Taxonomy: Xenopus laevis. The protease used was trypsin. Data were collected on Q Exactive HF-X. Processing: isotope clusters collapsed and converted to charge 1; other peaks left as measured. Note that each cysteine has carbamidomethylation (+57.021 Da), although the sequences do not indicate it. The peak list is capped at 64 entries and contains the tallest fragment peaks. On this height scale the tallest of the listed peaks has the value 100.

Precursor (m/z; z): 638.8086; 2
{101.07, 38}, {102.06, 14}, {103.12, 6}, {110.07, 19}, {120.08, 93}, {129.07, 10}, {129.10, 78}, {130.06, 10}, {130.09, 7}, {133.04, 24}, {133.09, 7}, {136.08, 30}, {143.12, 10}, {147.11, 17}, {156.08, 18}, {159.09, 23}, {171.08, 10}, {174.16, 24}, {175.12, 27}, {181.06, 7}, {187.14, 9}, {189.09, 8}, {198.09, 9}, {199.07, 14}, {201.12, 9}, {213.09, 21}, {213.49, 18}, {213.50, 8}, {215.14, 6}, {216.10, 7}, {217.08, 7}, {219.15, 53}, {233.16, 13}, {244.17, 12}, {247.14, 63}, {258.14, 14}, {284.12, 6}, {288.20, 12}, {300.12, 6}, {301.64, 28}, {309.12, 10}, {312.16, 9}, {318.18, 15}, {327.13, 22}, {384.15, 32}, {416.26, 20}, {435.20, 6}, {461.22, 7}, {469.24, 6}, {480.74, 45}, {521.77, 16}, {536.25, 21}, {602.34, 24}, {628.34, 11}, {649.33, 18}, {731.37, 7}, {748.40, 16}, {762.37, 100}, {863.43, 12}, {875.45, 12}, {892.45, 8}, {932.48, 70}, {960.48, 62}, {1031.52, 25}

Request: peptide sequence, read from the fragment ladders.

At charge 2+, a precursor m/z of 638.8086 gives a neutral mass of 1275.603 Da.

y ladder (C-terminus first), start = water + proton (19.018):
y1 175.12: +156.10 = R
y2 288.20: +113.08 = L/I
y3 416.26: +128.06 = Q
y4 602.34: +186.08 = W
y5 762.37: +160.03 = C(+57.02)
y6 875.45: +113.08 = L/I
y7 932.48: +57.03 = G
How far from the last y ion to MH+? 344.13 = unidentified residues

Result: [344.13 Da]GLCWQLR, incomplete where a mass is shown. L = Leu or Ile.

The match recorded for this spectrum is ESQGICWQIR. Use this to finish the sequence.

- ESQ: calculated 344.133, observed 344.13
The whole peptide comes to 1275.603 Da, against 1275.603 measured.

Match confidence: 99%
Assigned peaks: 762.37 = y5; 932.48 = y7; 101.07 = Q immonium; 384.15 = b4-H2O; 175.12 = y1; 602.34 = y4; 133.04 = C(cam) immonium; 159.09 = W immonium; 327.13 = b3-H2O; 416.26 = y3; 102.06 = a1; 199.07 = b2-H2O; 875.45 = y6; 288.20 = y2; 189.09 = a2; 217.08 = b2